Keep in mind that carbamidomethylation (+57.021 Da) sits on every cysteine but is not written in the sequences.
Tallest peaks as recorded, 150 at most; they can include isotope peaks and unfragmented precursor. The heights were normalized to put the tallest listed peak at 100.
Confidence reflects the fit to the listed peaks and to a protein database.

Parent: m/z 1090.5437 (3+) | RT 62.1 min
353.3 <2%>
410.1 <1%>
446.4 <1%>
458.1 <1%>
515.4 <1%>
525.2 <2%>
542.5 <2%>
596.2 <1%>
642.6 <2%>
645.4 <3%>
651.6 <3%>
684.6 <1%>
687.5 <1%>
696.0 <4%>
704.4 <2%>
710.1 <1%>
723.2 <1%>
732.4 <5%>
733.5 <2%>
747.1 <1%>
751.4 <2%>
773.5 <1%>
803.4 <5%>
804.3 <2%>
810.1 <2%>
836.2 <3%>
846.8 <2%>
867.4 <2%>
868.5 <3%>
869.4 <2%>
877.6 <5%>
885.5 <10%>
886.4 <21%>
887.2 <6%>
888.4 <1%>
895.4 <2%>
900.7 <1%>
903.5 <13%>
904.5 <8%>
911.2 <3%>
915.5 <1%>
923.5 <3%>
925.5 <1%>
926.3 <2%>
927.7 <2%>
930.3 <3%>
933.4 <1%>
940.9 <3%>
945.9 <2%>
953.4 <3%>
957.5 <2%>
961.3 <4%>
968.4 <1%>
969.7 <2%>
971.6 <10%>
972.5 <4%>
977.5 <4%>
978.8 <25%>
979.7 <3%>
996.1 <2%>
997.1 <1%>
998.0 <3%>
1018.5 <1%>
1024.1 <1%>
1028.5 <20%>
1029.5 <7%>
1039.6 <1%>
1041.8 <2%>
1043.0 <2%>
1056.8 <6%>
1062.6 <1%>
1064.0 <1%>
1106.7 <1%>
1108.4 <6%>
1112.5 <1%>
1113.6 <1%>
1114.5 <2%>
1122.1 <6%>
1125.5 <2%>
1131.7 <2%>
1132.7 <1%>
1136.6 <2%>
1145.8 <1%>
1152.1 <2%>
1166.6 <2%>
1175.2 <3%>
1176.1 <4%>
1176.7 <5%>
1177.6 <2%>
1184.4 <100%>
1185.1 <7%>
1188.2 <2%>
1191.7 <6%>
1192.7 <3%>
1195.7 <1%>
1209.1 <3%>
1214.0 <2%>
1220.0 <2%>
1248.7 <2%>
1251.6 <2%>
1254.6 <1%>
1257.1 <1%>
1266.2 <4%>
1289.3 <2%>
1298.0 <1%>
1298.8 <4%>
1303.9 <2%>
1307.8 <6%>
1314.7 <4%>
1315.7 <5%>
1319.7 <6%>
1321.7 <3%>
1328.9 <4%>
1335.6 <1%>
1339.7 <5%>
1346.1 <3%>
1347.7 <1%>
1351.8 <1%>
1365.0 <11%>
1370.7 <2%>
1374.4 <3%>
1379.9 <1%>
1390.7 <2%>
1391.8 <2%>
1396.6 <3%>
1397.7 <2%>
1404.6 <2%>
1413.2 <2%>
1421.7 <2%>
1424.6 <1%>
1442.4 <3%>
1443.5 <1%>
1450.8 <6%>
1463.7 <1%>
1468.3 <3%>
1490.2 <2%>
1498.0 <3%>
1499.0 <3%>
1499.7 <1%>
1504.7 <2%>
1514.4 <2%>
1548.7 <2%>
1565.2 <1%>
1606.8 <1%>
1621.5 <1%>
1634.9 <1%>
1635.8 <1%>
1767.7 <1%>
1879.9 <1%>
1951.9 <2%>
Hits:
1) SGLLGNPTYPEGQPSPGNLAQYGPAASQATAVR: 90%
Calculated mass: 3268.6113 Da | Precursor error: -0.6 ppm | Explained intensity: 48% | Bonds covered: 11 of 32 | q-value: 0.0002 | Order not fixed by the main ion series: S1-N6, P7-Y9, P10-Q13, P14-L19, P24-A25, Q28-R33
Interpreted peaks:
- 1184.4: y24++
- 978.8: y20++
- 886.4: y18++ or b9-NH3
- 1028.5: y11
- 903.5: b9
- 1365.0: y27++
- 971.6: y10
- 885.5: b9-H2O
- 904.5: b9 isotope
- 1029.5: y11 isotope
- 1191.7: y12
- 1319.7: y13
- 732.4: y7
- 803.4: y8
- 696.0: y14++
- 1314.7: b13
- 645.4: y6
- 1192.7: y12 isotope
- 1390.7: y14
- 1391.8: y14 isotope
- 733.5: y7 isotope
- 804.3: y8 isotope

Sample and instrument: The study covers Mus musculus and Rattus norvegicus. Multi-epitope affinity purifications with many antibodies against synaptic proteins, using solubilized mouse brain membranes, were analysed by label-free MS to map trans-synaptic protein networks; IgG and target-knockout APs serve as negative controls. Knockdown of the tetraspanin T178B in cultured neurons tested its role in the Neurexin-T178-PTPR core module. Enzymatic digestion was performed using trypsin. Fragmentation technique: CID. MS2 resolution: low (0.5 m/z tolerance).